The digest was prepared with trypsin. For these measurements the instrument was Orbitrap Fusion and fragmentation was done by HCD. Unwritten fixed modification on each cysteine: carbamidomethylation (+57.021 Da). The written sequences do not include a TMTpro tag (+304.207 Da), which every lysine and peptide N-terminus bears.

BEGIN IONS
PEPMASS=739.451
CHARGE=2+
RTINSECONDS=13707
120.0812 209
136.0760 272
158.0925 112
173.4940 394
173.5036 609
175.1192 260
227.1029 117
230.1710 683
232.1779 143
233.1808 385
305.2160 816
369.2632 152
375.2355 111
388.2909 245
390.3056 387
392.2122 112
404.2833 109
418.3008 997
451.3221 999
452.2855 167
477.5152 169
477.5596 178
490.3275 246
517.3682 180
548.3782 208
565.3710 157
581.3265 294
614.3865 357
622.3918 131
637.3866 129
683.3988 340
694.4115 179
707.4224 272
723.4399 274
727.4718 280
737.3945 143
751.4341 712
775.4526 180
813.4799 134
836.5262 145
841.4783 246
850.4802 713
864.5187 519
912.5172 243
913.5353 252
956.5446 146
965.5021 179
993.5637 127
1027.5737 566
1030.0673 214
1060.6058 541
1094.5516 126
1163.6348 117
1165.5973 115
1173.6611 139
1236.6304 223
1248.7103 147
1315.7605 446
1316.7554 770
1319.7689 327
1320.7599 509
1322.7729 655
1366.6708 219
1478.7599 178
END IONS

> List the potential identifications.
LFGELYK
Assignment confidence: 0.99
Not ruled out: none

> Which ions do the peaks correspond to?
451.3221 [y1], 614.3865 [y2], 727.4718 [y3], 913.5353 [y5], 1060.6058 [y6], 418.3008 [b1], 565.3710 [b2], 622.3918 [b3], 751.4341 [b4], 864.5187 [b5], 390.3056 [a1], 723.4399 [a4], 836.5262 [a5], 120.0812 [imm. F], 136.0760 [imm. Y], 305.2160 [cleaved tag]